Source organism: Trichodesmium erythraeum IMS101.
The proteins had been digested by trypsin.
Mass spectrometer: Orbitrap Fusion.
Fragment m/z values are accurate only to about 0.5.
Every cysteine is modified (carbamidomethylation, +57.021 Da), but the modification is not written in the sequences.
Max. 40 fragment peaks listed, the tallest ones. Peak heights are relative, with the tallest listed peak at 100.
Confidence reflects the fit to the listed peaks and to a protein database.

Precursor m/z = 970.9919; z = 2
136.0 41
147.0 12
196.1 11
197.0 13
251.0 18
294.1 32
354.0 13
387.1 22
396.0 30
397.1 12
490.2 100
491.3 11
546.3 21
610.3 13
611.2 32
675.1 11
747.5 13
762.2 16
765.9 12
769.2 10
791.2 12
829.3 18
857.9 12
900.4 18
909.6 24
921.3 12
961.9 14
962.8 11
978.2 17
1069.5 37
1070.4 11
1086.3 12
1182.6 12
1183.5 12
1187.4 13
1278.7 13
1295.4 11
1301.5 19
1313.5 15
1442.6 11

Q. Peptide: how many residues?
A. 17 residues long.

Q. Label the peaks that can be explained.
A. y1 at 147.0, b3-17 at 354.0, y5 at 546.3, b5-18 at 610.3, b5-17 at 611.2, y6 at 675.1, precursor-18^2 at 961.9, y10 at 1069.5, y10 M+1 at 1070.4, y11 at 1182.6, y12 at 1313.5, y13 at 1442.6

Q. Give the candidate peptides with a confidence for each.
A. QLEQEMLSGHIEGQTLK (very high)

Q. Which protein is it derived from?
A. Caffeoyl-CoA O-methyltransferase (Tery_2976, Q110E0), residues 92 to 108.